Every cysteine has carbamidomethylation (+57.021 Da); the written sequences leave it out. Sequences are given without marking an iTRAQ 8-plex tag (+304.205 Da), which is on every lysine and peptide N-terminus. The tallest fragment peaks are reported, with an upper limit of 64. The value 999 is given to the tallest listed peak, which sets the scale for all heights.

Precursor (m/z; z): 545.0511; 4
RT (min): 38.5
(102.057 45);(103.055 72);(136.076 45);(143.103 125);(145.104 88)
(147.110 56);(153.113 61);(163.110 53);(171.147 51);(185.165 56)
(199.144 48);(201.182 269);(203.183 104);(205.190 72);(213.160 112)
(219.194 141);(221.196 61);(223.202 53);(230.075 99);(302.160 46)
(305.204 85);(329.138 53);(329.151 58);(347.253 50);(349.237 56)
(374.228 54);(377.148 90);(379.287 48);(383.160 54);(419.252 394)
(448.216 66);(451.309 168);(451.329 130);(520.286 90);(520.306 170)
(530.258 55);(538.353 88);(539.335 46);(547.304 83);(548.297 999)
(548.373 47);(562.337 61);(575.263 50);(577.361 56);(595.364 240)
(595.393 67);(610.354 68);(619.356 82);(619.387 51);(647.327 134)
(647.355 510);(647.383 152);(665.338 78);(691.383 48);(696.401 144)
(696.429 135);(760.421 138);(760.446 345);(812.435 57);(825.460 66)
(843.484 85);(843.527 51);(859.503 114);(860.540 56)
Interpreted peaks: internal-VV-CO (171.147), internal-VI-CO (185.165), internal-VV (199.144), internal-VI (213.160), internal-DN (230.075), b1 (419.252), y1 (451.309), a2 (520.306), y2 (538.353), b2 (548.297), y3-H2O (577.361), y3 (595.364), a3 (619.356), b3 (647.355), y4 (696.429), b4 (760.446), y5-H2O (825.460), y5 (843.484), b5 (859.503)
Interpretation: NEVIVVDNFFTGSK
Estimated confidence: 0.99
PTMs: only the fixed ones
Mass error: -10.8 ppm
Backbone bonds with an ion: 10 of 13
Neutral mass: 2176.175 Da
Order not fixed by the main ion series: V6-F9

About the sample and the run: Organism of origin: Arachis hypogaea. Experimental condition: run type: fraction series; material: shell; extract: high-pH reversed-phase peptide fraction; itraq channels: mixed treatment conditions. Peptides were produced with trypsin as the protease. These spectra were measured on TripleTOF 5600.